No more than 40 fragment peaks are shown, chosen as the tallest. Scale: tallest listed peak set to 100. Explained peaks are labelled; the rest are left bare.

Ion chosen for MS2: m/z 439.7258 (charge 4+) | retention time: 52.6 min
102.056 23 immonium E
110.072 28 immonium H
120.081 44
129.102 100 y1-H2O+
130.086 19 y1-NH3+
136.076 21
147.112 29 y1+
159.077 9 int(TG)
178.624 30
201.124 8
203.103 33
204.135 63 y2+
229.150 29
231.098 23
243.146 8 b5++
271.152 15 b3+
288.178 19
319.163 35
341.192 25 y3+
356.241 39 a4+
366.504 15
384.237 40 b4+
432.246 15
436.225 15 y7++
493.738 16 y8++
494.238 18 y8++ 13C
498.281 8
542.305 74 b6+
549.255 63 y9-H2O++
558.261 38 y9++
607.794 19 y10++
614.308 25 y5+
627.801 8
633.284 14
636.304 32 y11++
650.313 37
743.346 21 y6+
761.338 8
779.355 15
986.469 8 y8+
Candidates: {"GRGITGVEDKESWHGK": "high, 99%"}
Monoisotopic mass: 1754.8700 Da
Mass error: +2.3 ppm
Matched intensity: 67%
Source protein: Transketolase (TKT, P29401)
Protein's organism: Homo sapiens
Precursor neutral mass: 1754.874 Da
Order taken from the database: G1-G3, S12-W13

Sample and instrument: Source organism: Homo sapiens. The sample: method: Q Exactive, LC-MS/MS. Protein digestion was performed with trypsin. The experiment used HCD for fragmentation.